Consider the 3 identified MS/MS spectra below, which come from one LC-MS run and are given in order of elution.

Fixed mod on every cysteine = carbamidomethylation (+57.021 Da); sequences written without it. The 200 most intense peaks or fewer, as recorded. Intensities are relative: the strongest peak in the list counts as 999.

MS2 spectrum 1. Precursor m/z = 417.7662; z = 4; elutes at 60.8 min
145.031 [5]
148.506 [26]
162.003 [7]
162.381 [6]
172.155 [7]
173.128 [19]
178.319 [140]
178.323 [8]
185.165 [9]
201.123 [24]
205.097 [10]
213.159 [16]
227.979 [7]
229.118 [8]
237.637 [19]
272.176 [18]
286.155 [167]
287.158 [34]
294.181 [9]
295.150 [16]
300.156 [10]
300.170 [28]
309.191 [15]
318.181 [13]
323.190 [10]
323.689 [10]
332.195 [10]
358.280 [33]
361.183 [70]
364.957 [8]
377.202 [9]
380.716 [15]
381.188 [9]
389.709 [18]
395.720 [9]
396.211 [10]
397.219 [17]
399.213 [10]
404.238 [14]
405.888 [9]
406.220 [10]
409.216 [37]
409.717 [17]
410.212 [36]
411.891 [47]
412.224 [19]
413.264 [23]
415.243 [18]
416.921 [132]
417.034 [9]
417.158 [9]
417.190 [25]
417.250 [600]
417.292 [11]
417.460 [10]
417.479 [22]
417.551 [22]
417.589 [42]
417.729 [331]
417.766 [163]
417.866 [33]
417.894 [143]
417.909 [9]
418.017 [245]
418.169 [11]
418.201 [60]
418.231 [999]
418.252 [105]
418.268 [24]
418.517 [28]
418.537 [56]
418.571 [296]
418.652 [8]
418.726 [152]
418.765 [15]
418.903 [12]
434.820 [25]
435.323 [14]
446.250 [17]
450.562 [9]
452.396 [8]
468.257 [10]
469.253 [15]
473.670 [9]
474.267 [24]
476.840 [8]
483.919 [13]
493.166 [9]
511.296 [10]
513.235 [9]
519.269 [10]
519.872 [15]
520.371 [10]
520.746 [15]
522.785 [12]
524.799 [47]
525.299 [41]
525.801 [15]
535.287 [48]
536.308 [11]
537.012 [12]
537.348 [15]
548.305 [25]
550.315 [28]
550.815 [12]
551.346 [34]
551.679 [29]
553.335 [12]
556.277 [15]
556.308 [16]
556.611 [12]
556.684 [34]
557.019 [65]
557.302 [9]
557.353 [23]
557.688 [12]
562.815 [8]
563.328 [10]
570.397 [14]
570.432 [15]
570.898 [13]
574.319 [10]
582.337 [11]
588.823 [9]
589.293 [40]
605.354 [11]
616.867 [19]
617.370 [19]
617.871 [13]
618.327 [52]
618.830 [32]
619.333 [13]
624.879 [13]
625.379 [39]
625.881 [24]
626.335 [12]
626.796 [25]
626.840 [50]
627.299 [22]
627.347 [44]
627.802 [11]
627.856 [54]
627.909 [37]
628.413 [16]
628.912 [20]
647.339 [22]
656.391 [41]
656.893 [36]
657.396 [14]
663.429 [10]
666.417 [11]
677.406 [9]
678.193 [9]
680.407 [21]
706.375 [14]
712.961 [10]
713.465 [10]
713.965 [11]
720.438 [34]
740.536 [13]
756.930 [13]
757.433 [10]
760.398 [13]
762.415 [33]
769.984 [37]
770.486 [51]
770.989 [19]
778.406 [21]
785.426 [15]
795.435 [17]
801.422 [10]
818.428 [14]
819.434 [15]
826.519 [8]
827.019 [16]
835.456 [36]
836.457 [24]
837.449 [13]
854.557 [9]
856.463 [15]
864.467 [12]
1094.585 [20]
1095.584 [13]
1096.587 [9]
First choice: VIKLVVAKGLTDAVNK
Certainty: 0.99
Next best: -
Molecular formula: C76H138N20O21 | Precursor error: +0.7 ppm | Matched intensity: 13% | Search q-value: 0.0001 | Neutral mass: 1667.036 Da
Fragment ions:
* 647.339 = y6
* 380.716 = y7^2
* 415.243 = z4
* 801.422 = z8
* 656.391 = z13^2
* 720.438 = z14^2
* 213.159 = b2
* 413.264 = b12^3
* 358.280 = c3
* 570.432 = c5
* 740.536 = c7
* 434.820 = c8^2
* 519.872 = c10^2
* 570.397 = c11^2
* 627.909 = c12^2
* 663.429 = c13^2
* 712.961 = c14^2
* 769.984 = c15^2
* 185.165 = a2
* 417.766 = parent^4
* 556.684 = parent^3
* 435.323 = c8^2 M+1
* 520.371 = c10^2 M+1
* 557.019 = parent^3 M+1
* 557.353 = parent^3 M+2
* 557.688 = parent^3 M+3
* 570.898 = c11^2 M+1
* 628.413 = c12^2 M+1
* 628.912 = c12^2 M+2
* 656.893 = z13^2 M+1
* 657.396 = z13^2 M+2
* 713.465 = c14^2 M+1
* 713.965 = c14^2 M+2
* 770.486 = c15^2 M+1
* 770.989 = c15^2 M+2
Likely also present: ELHALVDLGER, 3+, precursor 417.90. Ions: y3 361.183, y4 474.267, y5 589.293, b7 778.406

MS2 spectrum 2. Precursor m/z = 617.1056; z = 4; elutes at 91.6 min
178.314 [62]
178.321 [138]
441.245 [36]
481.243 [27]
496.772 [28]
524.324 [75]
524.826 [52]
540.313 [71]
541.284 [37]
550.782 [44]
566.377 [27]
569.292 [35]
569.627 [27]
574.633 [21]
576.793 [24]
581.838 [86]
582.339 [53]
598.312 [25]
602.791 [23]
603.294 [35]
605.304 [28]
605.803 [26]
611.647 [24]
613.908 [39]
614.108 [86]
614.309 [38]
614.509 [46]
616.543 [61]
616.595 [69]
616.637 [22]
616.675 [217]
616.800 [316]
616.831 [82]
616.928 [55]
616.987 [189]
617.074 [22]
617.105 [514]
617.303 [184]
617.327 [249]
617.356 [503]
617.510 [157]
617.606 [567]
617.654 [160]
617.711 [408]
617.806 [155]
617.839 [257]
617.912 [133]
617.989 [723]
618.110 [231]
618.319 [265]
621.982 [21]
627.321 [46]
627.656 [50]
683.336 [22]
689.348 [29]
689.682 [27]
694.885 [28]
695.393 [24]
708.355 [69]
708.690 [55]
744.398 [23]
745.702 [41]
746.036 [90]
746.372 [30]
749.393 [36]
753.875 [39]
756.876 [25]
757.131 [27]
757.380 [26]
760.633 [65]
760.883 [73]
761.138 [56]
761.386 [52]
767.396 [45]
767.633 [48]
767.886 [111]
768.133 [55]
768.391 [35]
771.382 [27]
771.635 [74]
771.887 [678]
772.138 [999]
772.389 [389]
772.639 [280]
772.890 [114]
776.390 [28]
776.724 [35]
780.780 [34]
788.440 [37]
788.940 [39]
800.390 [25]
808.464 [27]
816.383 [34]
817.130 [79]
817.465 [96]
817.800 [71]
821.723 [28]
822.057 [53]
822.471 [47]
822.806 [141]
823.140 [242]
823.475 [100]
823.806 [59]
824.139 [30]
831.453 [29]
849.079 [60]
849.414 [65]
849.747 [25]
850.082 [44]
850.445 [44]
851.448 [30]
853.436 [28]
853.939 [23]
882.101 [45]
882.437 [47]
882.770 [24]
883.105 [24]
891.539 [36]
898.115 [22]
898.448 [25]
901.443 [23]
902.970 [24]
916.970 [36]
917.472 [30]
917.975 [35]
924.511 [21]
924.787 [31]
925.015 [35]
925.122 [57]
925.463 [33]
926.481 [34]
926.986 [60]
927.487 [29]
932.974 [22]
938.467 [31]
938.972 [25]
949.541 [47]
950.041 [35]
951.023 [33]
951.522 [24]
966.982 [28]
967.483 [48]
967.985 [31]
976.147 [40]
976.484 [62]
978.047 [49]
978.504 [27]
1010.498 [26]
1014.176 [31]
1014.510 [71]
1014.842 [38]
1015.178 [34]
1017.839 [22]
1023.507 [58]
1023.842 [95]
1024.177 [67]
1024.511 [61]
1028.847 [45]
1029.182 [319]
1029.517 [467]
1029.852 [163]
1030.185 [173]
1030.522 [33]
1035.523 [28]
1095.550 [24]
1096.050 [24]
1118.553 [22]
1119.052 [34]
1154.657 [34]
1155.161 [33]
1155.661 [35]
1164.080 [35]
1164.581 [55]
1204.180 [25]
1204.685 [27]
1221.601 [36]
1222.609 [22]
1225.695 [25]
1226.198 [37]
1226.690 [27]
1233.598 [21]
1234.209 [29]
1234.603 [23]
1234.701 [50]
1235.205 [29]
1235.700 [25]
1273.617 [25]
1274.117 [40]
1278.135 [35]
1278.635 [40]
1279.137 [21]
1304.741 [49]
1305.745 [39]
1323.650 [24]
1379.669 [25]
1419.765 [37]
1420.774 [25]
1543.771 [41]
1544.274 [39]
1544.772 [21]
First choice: VPPVRVPERDEPVPLAQGLLQR
Certainty: 0.90
Next best: -
Molecular formula: C110H185N33O31 | Precursor error: +0.8 ppm | Matched intensity: 15% | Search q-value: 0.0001 | Neutral mass: 2464.393 Da
Fragment ions:
* 1304.741 = z12
* 1419.765 = z13
* 788.440 = z14^2
* 951.023 = z17^2
* 566.377 = c5
* 891.539 = c8
* 524.324 = c9^2
* 581.838 = c10^2
* 694.885 = c12^2
* 1154.657 = c21^2
* 1305.745 = z12+1
* 1420.774 = z13+1
* 617.105 = parent^4
* 822.471 = parent^3
* 524.826 = c9^2 M+1
* 582.339 = c10^2 M+1
* 617.356 = parent^4 M+1
* 617.606 = parent^4 M+2
* 695.393 = c12^2 M+1
* 788.940 = z14^2 M+1
* 951.522 = z17^2 M+1
* 1155.161 = c21^2 M+1
* 1155.661 = c21^2 M+2

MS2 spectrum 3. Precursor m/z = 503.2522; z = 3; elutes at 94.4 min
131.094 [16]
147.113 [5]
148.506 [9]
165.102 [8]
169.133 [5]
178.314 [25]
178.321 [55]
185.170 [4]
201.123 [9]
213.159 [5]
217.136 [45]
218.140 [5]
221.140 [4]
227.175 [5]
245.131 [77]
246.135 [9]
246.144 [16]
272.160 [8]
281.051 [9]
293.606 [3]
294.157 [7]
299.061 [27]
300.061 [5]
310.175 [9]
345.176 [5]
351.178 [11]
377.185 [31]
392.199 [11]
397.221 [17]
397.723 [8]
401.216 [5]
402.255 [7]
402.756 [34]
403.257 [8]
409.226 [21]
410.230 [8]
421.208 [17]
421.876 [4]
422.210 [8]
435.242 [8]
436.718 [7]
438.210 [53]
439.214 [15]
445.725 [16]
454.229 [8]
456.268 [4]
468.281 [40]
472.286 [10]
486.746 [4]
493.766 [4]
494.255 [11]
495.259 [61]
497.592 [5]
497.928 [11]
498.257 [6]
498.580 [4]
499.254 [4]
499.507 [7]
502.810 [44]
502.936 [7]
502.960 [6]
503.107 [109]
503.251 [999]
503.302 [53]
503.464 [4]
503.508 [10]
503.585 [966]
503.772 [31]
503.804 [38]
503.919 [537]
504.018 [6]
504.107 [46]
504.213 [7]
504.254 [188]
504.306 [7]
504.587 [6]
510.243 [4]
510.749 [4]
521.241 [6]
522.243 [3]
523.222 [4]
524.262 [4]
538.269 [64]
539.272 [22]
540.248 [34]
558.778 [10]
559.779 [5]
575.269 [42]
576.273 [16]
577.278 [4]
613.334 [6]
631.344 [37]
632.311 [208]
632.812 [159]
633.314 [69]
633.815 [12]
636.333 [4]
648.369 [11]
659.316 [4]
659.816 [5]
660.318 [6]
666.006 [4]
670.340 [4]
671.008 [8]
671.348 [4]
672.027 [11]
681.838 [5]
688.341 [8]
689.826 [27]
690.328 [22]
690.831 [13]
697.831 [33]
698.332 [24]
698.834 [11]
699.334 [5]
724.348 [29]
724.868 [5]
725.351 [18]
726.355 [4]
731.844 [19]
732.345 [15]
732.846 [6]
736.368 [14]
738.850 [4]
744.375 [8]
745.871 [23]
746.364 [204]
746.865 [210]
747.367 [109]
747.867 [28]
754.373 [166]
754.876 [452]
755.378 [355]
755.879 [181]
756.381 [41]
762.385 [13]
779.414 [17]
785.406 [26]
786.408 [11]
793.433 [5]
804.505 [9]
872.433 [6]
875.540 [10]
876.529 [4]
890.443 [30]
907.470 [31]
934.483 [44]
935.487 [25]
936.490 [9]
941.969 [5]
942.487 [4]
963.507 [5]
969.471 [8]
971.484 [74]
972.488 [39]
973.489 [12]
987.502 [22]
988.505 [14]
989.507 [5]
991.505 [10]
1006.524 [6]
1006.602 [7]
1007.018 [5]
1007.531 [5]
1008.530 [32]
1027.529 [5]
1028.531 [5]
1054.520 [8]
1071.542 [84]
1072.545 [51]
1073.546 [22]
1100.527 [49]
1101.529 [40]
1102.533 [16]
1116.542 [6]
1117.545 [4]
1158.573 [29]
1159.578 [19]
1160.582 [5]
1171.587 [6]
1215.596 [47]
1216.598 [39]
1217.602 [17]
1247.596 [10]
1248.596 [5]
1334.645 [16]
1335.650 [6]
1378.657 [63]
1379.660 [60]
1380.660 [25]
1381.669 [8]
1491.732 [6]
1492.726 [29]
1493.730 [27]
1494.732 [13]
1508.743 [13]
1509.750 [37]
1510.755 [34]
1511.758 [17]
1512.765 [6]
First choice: IMFEWLPHSGYK
Certainty: 0.99
Next best: -
Molecular formula: C73H102N16O17S | Precursor error: +1.2 ppm | Matched intensity: 39% | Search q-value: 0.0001 | Neutral mass: 1506.735 Da
Fragment ions:
* 147.113 = y1
* 310.175 = y2
* 454.229 = y4
* 688.341 = y6
* 401.216 = y7^2
* 987.502 = y8
* 494.255 = y8^2
* 1116.542 = y9
* 558.778 = y9^2
* 632.311 = y10^2
* 421.876 = y10^3
* 697.831 = y11^2
* 131.094 = z1
* 294.157 = z2
* 351.178 = z3
* 438.210 = z4
* 575.269 = z5
* 785.406 = z7
* 971.484 = z8
* 1100.527 = z9
* 1247.596 = z10
* 245.131 = b2
* 392.199 = b3
* 521.241 = b4
* 1054.520 = b8
* 409.226 = c3
* 538.269 = c4
* 724.348 = c5
* 934.483 = c7
* 1071.542 = c8
* 1158.573 = c9
* 1215.596 = c10
* 1378.657 = c11
* 576.273 = z5+1
* 786.408 = z7+1
* 972.488 = z8+1
* 1101.529 = z9+1
* 1248.596 = z10+1
* 217.136 = a2
* 503.251 = parent^3
* 754.373 = parent^2
* 397.221 = int WLP
* 218.140 = a2 M+1
* 246.135 = b2 M+1
* 410.230 = c3 M+1
* 439.214 = z4 M+1
* 522.243 = b4 M+1
* 539.272 = c4 M+1
* 577.278 = z5+1 M+1
* 632.812 = y10^2 M+1
* 633.314 = y10^2 M+2
* 633.815 = y10^2 M+3
* 698.332 = y11^2 M+1
* 698.834 = y11^2 M+2
* 699.334 = y11^2 M+3
* 725.351 = c5 M+1
* 726.355 = c5 M+2
* 935.487 = c7 M+1
* 936.490 = c7 M+2
* 973.489 = z8+1 M+1
* 988.505 = y8 M+1
* 989.507 = y8 M+2
* 1072.545 = c8 M+1
* 1073.546 = c8 M+2
* 1102.533 = z9+1 M+1
* 1117.545 = y9 M+1
* 1159.578 = c9 M+1
* 1160.582 = c9 M+2
* 1216.598 = c10 M+1
* 1217.602 = c10 M+2
* 1379.660 = c11 M+1
* 1380.660 = c11 M+2
* 1381.669 = c11 M+3

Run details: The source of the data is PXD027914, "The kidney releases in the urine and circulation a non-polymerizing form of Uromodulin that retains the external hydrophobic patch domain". Experimental condition: organism: Homo sapiens; method: Orbitrap Fusion Lumos, trypsin digest, EThcD. Cleavage enzyme: trypsin. Dissociation method: EThcD.